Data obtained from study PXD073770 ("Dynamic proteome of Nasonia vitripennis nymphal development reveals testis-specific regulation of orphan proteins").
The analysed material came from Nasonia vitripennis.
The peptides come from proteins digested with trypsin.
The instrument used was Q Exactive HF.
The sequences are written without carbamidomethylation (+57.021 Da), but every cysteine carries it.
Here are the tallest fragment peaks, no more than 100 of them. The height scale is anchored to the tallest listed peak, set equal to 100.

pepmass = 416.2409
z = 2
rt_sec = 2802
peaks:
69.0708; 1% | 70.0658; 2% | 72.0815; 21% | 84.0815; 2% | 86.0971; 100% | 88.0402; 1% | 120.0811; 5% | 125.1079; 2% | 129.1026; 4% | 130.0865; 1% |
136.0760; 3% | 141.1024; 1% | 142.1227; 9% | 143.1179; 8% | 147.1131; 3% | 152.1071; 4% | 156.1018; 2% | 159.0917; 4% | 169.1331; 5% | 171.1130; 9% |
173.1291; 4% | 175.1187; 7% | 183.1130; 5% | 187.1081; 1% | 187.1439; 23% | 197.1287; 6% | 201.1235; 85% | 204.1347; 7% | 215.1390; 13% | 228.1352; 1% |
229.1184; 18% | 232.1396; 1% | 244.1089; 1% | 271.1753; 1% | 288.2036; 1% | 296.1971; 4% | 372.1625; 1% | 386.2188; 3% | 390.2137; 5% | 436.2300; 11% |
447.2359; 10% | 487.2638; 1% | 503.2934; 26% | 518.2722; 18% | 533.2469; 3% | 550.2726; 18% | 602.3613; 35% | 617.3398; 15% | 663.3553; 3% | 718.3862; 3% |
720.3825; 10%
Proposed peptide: LTVAGWGK - 99%
Mods: none
Theoretical neutral mass: 830.4650 Da
Share of listed intensity explained: 64%
Bond coverage: 7 of 7
Protein match: CLIP domain-containing serine protease (100114471, A0A7M6UD36)
Residues: 268-275
Protein's organism: Nasonia vitripennis
Precursor neutral mass: 830.467 Da
Stretches of unproven order: none
Peaks accounted for: 72.0815 is imm(V), 84.0815 is imm(K-NH3), 86.0971 is imm(L/I), 129.1026 is y1-H2O, 130.0865 is y1-NH3, 147.1131 is y1, 159.0917 is imm(W), 173.1291 is int(TV-CO), 183.1130 is int(TV-H2O), 187.1081 is y2-NH3, 187.1439 is a2, 197.1287 is b2-H2O, 201.1235 is int(TV), 204.1347 is y2, 215.1390 is b2, 228.1352 is int(VAG), 244.1089 is int(GW), 296.1971 is b3-H2O, 390.2137 is y3, 447.2359 is y4, 518.2722 is y5, 617.3398 is y6, 718.3862 is y7
Probable co-eluting peptide: IGINGFGR (2+, m/z 417.23): 171.1130 is b2, 175.1187 is y1, 232.1396 is y2, 436.2300 is y4, 550.2726 is y5, 663.3553 is y6, 720.3825 is y7